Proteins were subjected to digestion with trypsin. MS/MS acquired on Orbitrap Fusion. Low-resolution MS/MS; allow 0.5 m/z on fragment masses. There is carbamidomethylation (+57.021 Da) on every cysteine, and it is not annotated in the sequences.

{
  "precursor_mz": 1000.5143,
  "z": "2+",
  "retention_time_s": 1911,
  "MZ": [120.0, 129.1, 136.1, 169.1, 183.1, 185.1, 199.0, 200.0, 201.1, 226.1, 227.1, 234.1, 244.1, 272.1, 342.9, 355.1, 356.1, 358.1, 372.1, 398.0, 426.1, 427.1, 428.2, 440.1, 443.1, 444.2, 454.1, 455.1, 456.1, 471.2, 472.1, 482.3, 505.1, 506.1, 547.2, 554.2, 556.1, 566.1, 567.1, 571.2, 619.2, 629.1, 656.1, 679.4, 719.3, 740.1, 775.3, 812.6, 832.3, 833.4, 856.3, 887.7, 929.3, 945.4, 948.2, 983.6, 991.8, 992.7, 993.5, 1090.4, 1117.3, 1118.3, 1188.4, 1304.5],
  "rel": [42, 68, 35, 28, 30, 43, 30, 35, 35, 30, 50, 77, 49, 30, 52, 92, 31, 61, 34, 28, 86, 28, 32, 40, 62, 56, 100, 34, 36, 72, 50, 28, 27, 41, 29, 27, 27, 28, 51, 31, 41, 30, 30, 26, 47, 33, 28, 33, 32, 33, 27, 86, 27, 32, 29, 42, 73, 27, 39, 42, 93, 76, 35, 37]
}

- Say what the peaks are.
  y2 +PK (244.1); y5 +SSS (505.1); y7 +VD (719.3); y8 +L (832.3); y9 +I (945.4); y11 +GD (1117.3); y12 +A (1188.4); b2 +QA (200.0); b4 +GD (372.1); b5 +V (471.2); b8 +ILD (812.6); y1-H2O (129.1); y2-H2O (226.1); b2-NH3 (183.1); b4-NH3 (355.1); b5-NH3 (454.1); b6-H2O (566.1); b6-NH3 (567.1); b7-H2O (679.4); a6 (556.1); parent-H2O²⁺ (991.8); b4-NH3 isotope (356.1); b5-NH3 isotope (455.1); y11 isotope (1118.3)

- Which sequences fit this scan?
  QAGDVILDAGDILVDSSSPK [99%]

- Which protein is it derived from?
  Heat shock factor protein (Hsf, P22813, Drosophila melanogaster), residues 413 to 432.

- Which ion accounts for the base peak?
  The ion b5-NH3 accounts for m/z 454.1: the first 5 residues (QAGDV), charge 1+ after loss of ammonia.

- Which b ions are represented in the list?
  b2, b4, b5 and b8.